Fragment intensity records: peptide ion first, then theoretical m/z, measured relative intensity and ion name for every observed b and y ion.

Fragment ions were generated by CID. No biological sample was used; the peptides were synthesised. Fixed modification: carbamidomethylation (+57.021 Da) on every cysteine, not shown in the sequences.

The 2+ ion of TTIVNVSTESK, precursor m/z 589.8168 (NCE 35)
234.145 7 y2
316.187 16 b3
363.187 4 y3
415.255 24 b4
464.235 20 y4
488.769 28 y9 2+
529.298 6 b5
539.293 3 y10 2+
551.267 66 y5
628.366 17 b6
650.336 26 y6
715.398 6 b7
764.378 100 y7
816.446 2 b8
863.447 98 y8
945.489 5 b9
976.531 87 y9
1032.521 3 b10
1077.579 1 y10

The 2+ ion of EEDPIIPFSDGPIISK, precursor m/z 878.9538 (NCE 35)
584.256 4 b5
614.387 3 y6
692.398 7 y13 2+
697.340 44 b6
729.414 1 y7
749.911 2 y14 2+
816.446 2 y8
1060.567 100 y10
1173.651 9 y11
1383.788 3 y13
1523.763 3 b14

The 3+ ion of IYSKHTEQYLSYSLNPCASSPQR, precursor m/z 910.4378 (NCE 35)
364.187 2 b3
400.230 9 y3
451.711 17 y8 2+
487.262 13 y4
508.733 5 y9 2+
565.275 3 y10 2+
574.294 13 y5
575.780 6 b9 2+
608.791 3 y11 2+
632.322 8 b10 2+
645.331 9 y6
675.838 10 b11 2+
690.322 2 y12 2+
730.388 3 b6
733.838 3 y13 2+
757.370 17 b12 2+
790.380 2 y14 2+
800.886 26 b13 2+
805.362 9 y7
857.428 42 b14 2+
859.431 5 b7
871.912 2 y15 2+
902.415 100 y8
962.976 3 b16 2+
987.489 6 b8
1000.463 2 y17 2+
1016.458 47 y9
1042.991 5 b17 2+
1078.510 17 b18 2+
1119.516 3 y19 2+
1122.026 22 b19 2+
1129.542 12 y10
1150.553 5 b9
1165.542 18 b20 2+
1214.068 1 b21 2+
1216.574 13 y11
1263.637 7 b10
1278.097 6 b22 2+
1350.669 4 b11
1379.637 4 y12
1466.669 7 y13
1513.732 2 b12
1600.764 1 b13
1713.848 1 b14
1827.891 4 b15

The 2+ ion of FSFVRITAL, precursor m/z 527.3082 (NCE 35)
203.139 37 y2
235.108 30 b2
304.187 8 y3
319.176 2 b5 2+
382.176 8 b3
410.258 25 y7 2+
417.271 15 y4
426.242 14 b7 2+
453.774 7 y8 2+
461.761 100 b8 2+
481.245 14 b4
573.372 37 y5
637.346 18 b5
672.440 35 y6
750.430 26 b6
819.509 86 y7
851.477 96 b7
906.541 10 y8
922.515 37 b8

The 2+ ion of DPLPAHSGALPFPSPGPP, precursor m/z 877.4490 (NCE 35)
270.145 1 y3
326.171 1 b3
367.198 39 y4
423.224 2 b4
454.230 2 y5
551.282 24 y6
631.320 4 b6
698.351 4 y7
714.867 37 y15 2+
718.352 2 b7
742.880 1 b15 2+
771.409 13 y16 2+
795.404 100 y8
819.936 28 y17 2+
846.410 21 b9
908.488 15 y9
959.495 89 b10
1056.547 3 b11
1123.578 4 y12
1203.616 57 b12
1260.637 4 y13
1300.668 4 b13
1331.674 1 y14
1387.700 50 b14
1428.727 9 y15
1484.753 1 b15
1541.811 11 y16

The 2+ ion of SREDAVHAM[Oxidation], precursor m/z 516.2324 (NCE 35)
166.053 14 y1
237.090 23 y2
374.149 23 y3
394.666 14 y7 2+
398.191 86 b7 2+
433.709 100 b8 2+
473.218 5 y4
488.210 23 b4
544.255 9 y5
559.247 9 b5
658.315 45 b6
659.282 18 y6
788.324 14 y7
795.374 36 b7
866.411 14 b8

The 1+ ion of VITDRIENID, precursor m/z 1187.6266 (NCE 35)
585.336 26 b5
603.298 1 y5
698.420 6 b6
759.400 100 y6
827.462 68 b7
874.427 2 y7
941.505 63 b8
975.474 4 y8
1054.589 77 b9
1088.558 1 y9

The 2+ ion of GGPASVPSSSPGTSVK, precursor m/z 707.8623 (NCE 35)
283.140 2 b4
370.172 2 b5
434.261 8 y4
469.241 22 b6
588.335 4 y6
650.841 4 y14 2+
675.367 2 y7
827.389 3 b10
849.431 1 y9
946.484 100 y10
1045.552 6 y11
1132.584 4 y12